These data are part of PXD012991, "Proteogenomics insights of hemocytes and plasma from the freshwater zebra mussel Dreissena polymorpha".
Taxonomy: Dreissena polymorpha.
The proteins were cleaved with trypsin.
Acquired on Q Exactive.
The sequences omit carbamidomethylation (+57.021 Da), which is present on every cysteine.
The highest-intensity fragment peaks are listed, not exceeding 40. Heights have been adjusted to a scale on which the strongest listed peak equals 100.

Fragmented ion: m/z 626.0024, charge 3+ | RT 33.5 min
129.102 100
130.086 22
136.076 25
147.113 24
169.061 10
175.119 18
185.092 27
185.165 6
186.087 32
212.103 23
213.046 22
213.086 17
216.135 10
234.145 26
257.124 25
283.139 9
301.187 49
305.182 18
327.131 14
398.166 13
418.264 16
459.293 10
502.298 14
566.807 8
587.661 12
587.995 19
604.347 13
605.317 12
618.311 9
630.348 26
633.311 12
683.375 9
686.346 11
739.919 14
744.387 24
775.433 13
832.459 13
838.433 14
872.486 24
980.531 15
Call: DPNALKDHLKNPDIASK
Confidence: high, 99%
Elemental formula: C81H134N24O27; Calculated mass: 1874.9850 Da; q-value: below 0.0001; From protein: Stress-induced-phosphoprotein 1 (DPMN_087731, A0A9D4KSW9); Precursor neutral mass: 1874.985 Da
Fragment assignments: 147.11 y1 | 234.15 y2 | 305.18 y3 | 418.26 y4 | 630.35 y6 | 744.39 y7 | 872.49 y8 | 683.38 y12^2+ | 739.92 y13^2+ | 775.43 y14^2+ | 832.46 y15^2+ | 587.66 y16^3+ | 213.09 b2 | 327.13 b3 | 398.17 b4 | 566.81 b10^2+ | 129.10 y1-18 | 130.09 y1-17 | 216.14 y2-18 | 185.09 a2 | 186.09 int NA | 212.10 int PN | 283.14 int PNA | 588.00 y16^3+ iso1